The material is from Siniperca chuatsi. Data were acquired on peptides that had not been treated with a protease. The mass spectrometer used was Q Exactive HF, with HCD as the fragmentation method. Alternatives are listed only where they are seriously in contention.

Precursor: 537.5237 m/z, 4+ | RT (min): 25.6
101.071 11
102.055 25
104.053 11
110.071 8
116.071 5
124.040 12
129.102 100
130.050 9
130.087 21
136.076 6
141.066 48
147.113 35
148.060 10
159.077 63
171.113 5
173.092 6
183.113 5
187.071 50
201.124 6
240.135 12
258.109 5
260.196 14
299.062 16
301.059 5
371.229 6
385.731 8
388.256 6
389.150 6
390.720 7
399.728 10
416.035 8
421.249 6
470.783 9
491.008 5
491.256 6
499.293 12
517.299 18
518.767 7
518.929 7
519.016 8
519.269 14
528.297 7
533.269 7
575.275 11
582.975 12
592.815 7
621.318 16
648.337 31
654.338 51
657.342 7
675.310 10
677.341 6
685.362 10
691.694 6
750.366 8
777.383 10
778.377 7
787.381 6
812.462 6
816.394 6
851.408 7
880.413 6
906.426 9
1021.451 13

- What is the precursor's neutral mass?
  It comes to 2146.066 Da, via (m/z − 1.00728) × 4.

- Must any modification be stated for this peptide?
  No, none to report.

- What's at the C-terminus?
  Lysine, K.

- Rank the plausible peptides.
  1. GEVDRKLAEKDEEMEQIK, probability 0.99

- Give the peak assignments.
  y1 147.113
y2 260.196
y3 388.256
y4 517.299
y5 648.337
y6 777.383
y7 906.426
y8 1021.451
y9++ 575.275
y11++ 675.310
y14+++ 582.975
y16+++ 654.338
y16++++ 491.008
b2 187.071
b6 685.362
b7++ 399.728
b13++ 750.366
b15++ 880.413
y1-H2O 129.102
y1-NH3 130.087
y3-NH3 371.229
y4-H2O 499.293
b7-H2O++ 390.720
b9-NH3++ 491.256
b12-NH3++ 677.341
a2 159.077
parent-NH3++++ 533.269
internal EQ 258.109
internal MEQ 389.150
imm. Q 101.071
imm. E 102.055
imm. M 104.053